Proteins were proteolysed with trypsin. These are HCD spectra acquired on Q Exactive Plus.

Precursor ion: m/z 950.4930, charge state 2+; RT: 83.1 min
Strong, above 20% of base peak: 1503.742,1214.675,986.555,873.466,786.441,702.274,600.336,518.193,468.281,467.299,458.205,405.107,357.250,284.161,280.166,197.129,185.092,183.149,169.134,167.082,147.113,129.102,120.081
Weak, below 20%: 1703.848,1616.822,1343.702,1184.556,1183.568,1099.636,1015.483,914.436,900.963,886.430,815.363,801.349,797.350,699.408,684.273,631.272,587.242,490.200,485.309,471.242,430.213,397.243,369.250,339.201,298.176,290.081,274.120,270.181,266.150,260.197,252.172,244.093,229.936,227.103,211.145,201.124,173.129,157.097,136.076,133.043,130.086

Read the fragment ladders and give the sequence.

The precursor, m/z 950.4930 with charge state 2+, has neutral mass 1898.971 Da.

y ladder, read from the C-terminal end, beginning with water plus a proton (19.018):
y1 147.113: +128.095 = K
y2 260.197: +113.084 = L/I
y3 357.250: +97.053 = P
y4 485.309: +128.059 = Q
y5 600.336: +115.027 = D
y6 699.408: +99.072 = V
y7 786.441: +87.033 = S
y8 873.466: +87.025 = S
y9 986.555: +113.089 = L/I
y10 1099.636: +113.081 = L/I
y11 1214.675: +115.039 = D
y12 1343.702: +129.027 = E
y13 1503.742: +160.040 = C(+57.02)
y14 1616.822: +113.080 = L/I
y15 1703.848: +87.026 = S
Last y ion to MH+: 196.13 = a gap consistent with P + V

The b ions, taken from the N-terminus, build up from a proton (1.007):
b2 197.129: +196.122 = a gap consistent with P + V
b3 284.161: +87.032 = S
b4 397.243: +113.082 = L/I
b? 801.349: +404.106 = an unassigned stretch
b? 914.436: +113.087 = L/I

Combined: <gap 196.122>SLC[Carbamidomethyl]EDLLSSVDQPLK. These steps give only the mass of each gap. L stands for leucine or isoleucine, which have the same mass.

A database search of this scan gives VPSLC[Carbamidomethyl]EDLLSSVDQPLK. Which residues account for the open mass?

VP accounts for the 196.122 gap (calc. 196.121).
Whole peptide: calculated 1898.966 Da, measured 1898.971.

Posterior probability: 0.99
Annotated peaks:
ion	m/z
y3	357.250
y8	873.466
y4-NH3	468.281
y1	147.113
b2	197.129
b3	284.161
a2	169.134
y4-H2O	467.299
int(PSL-H2O)	280.166
int(PS)	185.092
y9	986.555
y5	600.336
int(C[Carbamidomethyl]ED)	405.107
int(PS-H2O)	167.082
int(PL-CO)	183.149
int(PSLC[Carbamidomethyl]ED)	702.274
y13	1503.742
y7	786.441
int(LC[Carbamidomethyl]ED)	518.193
y1-H2O	129.102
y11	1214.675
int(PSLC[Carbamidomethyl])	458.205
y2	260.197
int(PSL)	298.176
b3-H2O	266.150
y4	485.309
y15	1703.848
y12	1343.702
y10	1099.636
y1-NH3	130.086
imm C(cam)	133.043
b7	801.349
a4	369.250
int(C[Carbamidomethyl]E)	290.081
int(PL)	211.145
int(PS-CO)	157.097
y6	699.408
int(DQ)	244.093
b8	914.436
b4	397.243
int(SL)	201.124
int(SL-CO)	173.129
y16++	900.963
b11-H2O	1183.568
int(QPL)	339.201
int(SLC[Carbamidomethyl]E)	490.200
a8	886.430
y14	1616.822
int(LC[Carbamidomethyl])	274.120
int(EDLL)	471.242